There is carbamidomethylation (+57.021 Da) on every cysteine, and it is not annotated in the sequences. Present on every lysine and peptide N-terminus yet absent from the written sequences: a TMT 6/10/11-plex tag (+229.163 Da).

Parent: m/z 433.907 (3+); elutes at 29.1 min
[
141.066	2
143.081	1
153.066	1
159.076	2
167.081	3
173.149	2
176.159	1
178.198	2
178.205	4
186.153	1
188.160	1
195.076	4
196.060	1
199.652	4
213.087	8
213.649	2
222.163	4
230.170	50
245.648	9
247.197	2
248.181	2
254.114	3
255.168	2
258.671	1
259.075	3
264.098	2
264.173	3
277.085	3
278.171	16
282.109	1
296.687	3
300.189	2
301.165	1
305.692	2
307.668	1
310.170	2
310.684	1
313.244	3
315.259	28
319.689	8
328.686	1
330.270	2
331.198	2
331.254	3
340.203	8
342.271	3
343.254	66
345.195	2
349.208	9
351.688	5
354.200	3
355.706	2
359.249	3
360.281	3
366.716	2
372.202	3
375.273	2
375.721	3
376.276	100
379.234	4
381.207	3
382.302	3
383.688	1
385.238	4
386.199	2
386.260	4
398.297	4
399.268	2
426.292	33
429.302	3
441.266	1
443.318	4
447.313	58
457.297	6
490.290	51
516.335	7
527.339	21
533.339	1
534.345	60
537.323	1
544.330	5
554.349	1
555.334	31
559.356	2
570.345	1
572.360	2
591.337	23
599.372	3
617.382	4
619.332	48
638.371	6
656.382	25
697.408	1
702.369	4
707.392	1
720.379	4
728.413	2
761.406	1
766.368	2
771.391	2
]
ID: IM[Oxidation]EM[Oxidation]SAK (99%)
Elemental formula: C49[13C]8H100N10[15N]2O17S2; Theoretical neutral mass: 1298.6980 Da; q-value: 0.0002; Protein's organism: Mus musculus; Observed mass: 1298.699 Da; Order not shown by the fragments: none
Identified fragments:
- 376.28: y1
- 343.25: b1
- 534.35: y3
- 447.31: y2
- 490.29: b2
- 230.17: tag ion
- 619.33: b3
- 426.29: b2-CH4SO
- 555.33: b3-CH4SO
- 315.26: a1
- 591.34: a3
- 516.34: y3-H2O
- 702.37: b4-CH4SO
- 617.38: y4-CH4SO
- 277.09: M[Oxidation]E internal
- 259.08: M[Oxidation]E-H2O internal
- 359.25: y1-NH3
- 429.30: y2-H2O
- 159.08: SA internal
- 141.07: SA-H2O internal
- 766.37: b4
- 258.67: y3-H2O++

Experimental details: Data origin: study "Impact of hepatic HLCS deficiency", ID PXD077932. The sample material stems from Mus musculus. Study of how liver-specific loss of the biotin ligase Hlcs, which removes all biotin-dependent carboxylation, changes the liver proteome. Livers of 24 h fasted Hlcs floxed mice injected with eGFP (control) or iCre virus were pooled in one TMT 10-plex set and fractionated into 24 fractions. The sample: run type: fraction series; material: liver; genotype: Hlcs floxed; time: 24 h fasted; tmt mix: eGFP-injected control and iCre-injected Hlcs liver knockout; fraction: 13. Cleavage enzyme: trypsin. Fragment spectra were generated by HCD and measured on Orbitrap Fusion Lumos.